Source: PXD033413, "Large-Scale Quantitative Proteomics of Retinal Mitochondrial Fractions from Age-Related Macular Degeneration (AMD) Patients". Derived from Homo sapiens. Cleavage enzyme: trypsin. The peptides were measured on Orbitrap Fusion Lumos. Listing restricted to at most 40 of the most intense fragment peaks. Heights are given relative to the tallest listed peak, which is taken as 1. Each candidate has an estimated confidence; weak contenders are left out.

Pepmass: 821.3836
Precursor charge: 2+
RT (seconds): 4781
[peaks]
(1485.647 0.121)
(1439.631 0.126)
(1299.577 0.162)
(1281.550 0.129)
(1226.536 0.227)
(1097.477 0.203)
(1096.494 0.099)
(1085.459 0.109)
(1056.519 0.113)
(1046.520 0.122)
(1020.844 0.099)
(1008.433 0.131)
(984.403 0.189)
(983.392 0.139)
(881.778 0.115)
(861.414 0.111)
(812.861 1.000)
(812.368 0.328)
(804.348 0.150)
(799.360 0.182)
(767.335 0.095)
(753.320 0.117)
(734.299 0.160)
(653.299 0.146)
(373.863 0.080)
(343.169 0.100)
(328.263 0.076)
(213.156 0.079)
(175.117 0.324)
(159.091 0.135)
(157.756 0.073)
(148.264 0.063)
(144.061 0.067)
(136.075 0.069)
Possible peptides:
#1 RGETLC[+57.0215]SGFC[+57.0215]LWR - 0.90
Modifications: carbamidomethylation on C6 and carbamidomethylation on C10; Chemical formula: C70H108N22O20S2; Calculated mass: 1640.7552 Da; Precursor mass error: -1.5 ppm; Share of listed intensity explained: 49%; Cleavages seen: 7 of 12; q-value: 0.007; Measured neutral mass: 1640.753 Da
Peak labels:
159.091,imm. W
175.117,y1+
343.169,b3+
804.348,b7+
812.368,p-H2O++
812.861,p-NH3++
1008.433,b9+
1085.459,y8+
1281.550,b11+
1299.577,y10+
1485.647,y12+